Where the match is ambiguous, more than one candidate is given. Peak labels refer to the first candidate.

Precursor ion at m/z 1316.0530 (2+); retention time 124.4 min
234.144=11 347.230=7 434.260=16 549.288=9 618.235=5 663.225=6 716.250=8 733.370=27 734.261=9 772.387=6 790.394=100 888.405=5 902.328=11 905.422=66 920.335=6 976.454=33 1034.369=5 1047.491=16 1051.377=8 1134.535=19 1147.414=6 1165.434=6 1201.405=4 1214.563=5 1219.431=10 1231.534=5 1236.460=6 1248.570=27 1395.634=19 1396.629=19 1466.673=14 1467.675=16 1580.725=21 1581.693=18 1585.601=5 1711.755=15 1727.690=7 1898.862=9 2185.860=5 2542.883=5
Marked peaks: 234.144: y(2); 347.230: y(3); 434.260: y(4); 549.288: y(5); 716.250: b(9)-H2O; 733.370: y(7); 734.261: b(9); 772.387: y(8)-H2O; 790.394: y(8); 888.405: y(9)-NH3; 902.328: b(10)-H2O; 905.422: y(9); 920.335: b(10); 976.454: y(10); 1047.491: y(11); 1051.377: b(11); 1134.535: y(12); 1147.414: b(12)-H2O; 1165.434: b(12); 1219.431: b(13)-NH3; 1231.534: y(13)-NH3; 1236.460: b(13); 1248.570: y(13); 1395.634: y(14); 1396.629: y(14) 13C; 1466.673: y(15); 1467.675: y(15) 13C; 1580.725: y(16); 1711.755: y(17)
Suggested sequence: ASGGSSGDDWMNAFNSAAN(deam)GPSDSLSK (confidence 0.99)
Calculated mass: 2630.0827 Da
Precursor error: +3.3 ppm
Bond coverage: 16 of 26
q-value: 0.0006

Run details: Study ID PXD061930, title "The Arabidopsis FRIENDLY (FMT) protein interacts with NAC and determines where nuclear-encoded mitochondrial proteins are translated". The sample material stems from Arabidopsis thaliana. The protein sample was treated with trypsin for digestion. Which instrument? Q Exactive Plus.